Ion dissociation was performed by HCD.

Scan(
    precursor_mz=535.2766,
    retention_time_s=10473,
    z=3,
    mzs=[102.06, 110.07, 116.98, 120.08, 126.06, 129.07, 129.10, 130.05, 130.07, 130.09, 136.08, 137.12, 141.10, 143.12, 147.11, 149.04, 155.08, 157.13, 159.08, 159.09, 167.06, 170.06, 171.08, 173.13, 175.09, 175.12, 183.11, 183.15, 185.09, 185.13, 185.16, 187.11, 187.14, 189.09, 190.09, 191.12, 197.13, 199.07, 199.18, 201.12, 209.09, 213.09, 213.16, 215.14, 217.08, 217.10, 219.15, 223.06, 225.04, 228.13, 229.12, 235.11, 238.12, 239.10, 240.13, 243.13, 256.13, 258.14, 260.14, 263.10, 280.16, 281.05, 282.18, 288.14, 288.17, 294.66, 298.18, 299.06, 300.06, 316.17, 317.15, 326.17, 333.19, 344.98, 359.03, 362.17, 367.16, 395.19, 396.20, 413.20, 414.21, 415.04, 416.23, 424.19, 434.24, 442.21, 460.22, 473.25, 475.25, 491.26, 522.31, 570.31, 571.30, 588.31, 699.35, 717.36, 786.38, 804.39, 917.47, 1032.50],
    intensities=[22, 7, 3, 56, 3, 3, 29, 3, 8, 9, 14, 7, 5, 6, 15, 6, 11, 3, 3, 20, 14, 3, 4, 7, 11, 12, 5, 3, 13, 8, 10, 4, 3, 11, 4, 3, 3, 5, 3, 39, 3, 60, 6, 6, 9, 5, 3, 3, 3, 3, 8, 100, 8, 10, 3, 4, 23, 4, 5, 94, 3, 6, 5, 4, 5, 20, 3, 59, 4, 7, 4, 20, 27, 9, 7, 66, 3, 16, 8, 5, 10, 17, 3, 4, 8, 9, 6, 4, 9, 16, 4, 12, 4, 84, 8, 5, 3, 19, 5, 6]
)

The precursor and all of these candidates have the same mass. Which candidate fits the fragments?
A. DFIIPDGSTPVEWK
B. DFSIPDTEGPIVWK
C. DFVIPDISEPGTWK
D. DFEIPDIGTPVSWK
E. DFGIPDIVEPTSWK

Option C. Matched b and y fragment ions: 3 for A, 4 for B, 13 for C, 3 for D and 3 for E.

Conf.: firm
Peak identities: Imm-E (102.06); Imm-F (120.08); y1-H2O (129.10); y1-NH3 (130.09); y1 (147.11); int PG (155.08); int GT (159.08); Imm-W (159.09); int IS-CO (173.13); int IS-H2O (183.11); int PD-CO (185.09); int VI-CO (185.16); int SE-CO (189.09); int SE-H2O (199.07); int IS (201.12); int PD (213.09); int VI (213.16); int SE (217.08); int DI (229.12); a2 (235.11); int PGT-H2O (238.12); int PGT (256.13); int TW-CO (260.14); b2 (263.10); int TW (288.14); y5^2 (294.66); y2-NH3 (316.17); int IPD (326.17); y2 (333.19); b3 (362.17); int PDIS (413.20); y3-H2O (416.23); y3 (434.24); int PGTW (442.21); y4-H2O (473.25); b4 (475.25); y4 (491.26); y5-H2O (570.31); y5 (588.31); y6-H2O (699.35); y6 (717.36); y7-H2O (786.38); y7 (804.39); y8 (917.47); y9 (1032.50)